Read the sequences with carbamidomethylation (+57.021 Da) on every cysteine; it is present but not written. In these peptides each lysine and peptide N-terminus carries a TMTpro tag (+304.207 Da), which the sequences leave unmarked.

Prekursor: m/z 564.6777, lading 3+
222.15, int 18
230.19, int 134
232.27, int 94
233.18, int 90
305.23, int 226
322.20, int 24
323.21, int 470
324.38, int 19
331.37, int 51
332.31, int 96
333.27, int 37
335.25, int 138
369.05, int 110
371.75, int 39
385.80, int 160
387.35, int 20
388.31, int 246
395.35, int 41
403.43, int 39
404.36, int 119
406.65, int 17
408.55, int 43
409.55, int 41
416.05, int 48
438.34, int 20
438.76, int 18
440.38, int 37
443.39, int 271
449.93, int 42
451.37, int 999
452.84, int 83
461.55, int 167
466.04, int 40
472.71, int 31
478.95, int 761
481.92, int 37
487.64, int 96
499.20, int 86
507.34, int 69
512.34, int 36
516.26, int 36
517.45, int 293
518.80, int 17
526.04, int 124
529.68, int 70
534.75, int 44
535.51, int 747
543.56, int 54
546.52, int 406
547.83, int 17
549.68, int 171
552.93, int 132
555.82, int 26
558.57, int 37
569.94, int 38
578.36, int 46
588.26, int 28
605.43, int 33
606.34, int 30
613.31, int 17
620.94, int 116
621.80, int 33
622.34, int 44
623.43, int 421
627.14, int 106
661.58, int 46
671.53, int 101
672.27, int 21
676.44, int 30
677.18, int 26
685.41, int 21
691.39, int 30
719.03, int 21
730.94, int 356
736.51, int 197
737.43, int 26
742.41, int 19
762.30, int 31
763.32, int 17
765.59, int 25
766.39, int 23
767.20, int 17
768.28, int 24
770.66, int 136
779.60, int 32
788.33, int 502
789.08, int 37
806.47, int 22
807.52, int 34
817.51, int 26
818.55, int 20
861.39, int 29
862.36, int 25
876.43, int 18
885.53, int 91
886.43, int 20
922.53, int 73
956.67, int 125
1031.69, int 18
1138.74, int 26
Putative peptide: ENLELQPLK
ID confidence: about even, 40%
Other possibilities: none
Peak labels: 451.37 is y1, 395.35 is y4^2+, 546.52 is y2-H2O, 443.39 is b5-H2O^2+ or y5-NH3^2+, 885.53 is b5-H2O or y5-NH3

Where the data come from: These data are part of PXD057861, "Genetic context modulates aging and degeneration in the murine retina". The origin of the sample is Mus musculus. Cleaved with trypsin. Fragmentation by CID; spectra measured on Orbitrap Eclipse. MS2 resolution: low (0.5 m/z tolerance).